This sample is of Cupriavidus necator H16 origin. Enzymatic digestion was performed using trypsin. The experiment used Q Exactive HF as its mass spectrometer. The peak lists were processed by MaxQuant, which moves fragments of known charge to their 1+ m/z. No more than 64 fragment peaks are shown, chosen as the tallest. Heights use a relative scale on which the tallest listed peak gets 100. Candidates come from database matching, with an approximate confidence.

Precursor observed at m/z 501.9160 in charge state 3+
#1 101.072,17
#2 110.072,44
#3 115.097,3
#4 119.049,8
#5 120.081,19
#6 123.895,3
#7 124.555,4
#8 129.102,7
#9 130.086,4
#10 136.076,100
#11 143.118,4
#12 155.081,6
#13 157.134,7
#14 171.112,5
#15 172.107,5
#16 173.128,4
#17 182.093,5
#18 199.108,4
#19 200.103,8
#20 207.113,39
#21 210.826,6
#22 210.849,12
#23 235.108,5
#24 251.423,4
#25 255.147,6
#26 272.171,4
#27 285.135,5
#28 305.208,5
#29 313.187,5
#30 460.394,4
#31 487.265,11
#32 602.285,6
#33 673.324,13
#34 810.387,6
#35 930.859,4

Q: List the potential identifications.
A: AYQALFHADSQPR
How sure: confident

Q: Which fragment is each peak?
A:
272.17	y2
487.27	y4
602.29	y5
673.32	y6
810.39	y7
235.11	b2
255.15	y2-17
207.11	a2
172.11	QA-28 internal
200.10	QA internal
285.14	FH internal
313.19	QAL internal
101.07	Q immonium
110.07	H immonium
120.08	F immonium
136.08	Y immonium

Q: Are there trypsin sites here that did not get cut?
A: None.

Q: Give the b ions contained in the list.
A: b2.

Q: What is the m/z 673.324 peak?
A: Ion: y6. m/z: 673.324. Corresponds to the last 6 residues (ADSQPR), charge 1+.

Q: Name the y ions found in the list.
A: y2, y4, y5, y6 and y7.